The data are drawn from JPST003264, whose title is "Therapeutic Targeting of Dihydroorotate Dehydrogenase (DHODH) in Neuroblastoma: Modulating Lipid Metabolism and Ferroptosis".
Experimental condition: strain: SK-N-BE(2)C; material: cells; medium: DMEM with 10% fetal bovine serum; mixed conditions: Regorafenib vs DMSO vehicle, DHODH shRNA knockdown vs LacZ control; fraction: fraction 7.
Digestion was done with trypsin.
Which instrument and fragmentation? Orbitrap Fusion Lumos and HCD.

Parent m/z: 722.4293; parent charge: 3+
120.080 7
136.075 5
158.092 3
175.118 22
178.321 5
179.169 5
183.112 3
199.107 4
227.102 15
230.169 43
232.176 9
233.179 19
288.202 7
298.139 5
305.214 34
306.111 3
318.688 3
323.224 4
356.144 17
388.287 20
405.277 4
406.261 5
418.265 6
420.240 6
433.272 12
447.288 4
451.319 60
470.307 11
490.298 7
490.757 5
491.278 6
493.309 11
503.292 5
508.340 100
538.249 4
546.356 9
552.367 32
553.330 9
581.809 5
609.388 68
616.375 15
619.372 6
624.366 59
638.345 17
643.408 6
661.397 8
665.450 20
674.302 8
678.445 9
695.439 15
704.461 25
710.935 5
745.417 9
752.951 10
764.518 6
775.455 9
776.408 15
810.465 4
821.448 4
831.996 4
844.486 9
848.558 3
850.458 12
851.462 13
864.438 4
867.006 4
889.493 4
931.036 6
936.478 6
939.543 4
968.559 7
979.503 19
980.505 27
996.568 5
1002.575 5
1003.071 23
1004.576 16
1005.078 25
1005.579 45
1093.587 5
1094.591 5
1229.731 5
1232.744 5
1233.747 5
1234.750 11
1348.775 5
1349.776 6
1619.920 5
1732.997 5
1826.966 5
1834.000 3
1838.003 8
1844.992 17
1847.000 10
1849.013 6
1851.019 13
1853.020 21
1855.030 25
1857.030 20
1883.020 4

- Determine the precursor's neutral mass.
  (m/z − 1.00728) × 3 = 2164.266 Da.

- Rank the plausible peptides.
  (tmtpro)-QLDDLK(tmtpro)VELSQLR - 99%

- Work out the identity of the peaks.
  175.118 y1 | 288.202 y2 | 503.292 y4 | 616.375 y5 | 745.417 y6 | 844.486 y7 | 695.439 y9^2+ | 752.951 y10^2+ | 1619.920 y11 | 810.465 y11^2+ | 1732.997 y12 | 867.006 y12^2+ | 433.272 b1 | 546.356 b2 | 776.408 b4 | 889.493 b5 | 661.397 b6^2+ | 710.935 b7^2+ | 775.455 b8^2+ | 831.996 b9^2+ | 939.543 b11^2+ | 158.092 y1-NH3 | 931.036 b11-NH3^2+ | 405.277 a1 | 305.214 whole tag
Looks chimeric with: (tmtpro)-TFAPEEISAM(ox)VLTK(tmtpro), 3+, precursor 721.07. Ions: 451.319 y1 | 552.367 y2 | 553.330 b2 | 624.366 b3 | 665.450 y3 | 764.518 y4 | 850.458 b5 | 979.503 b6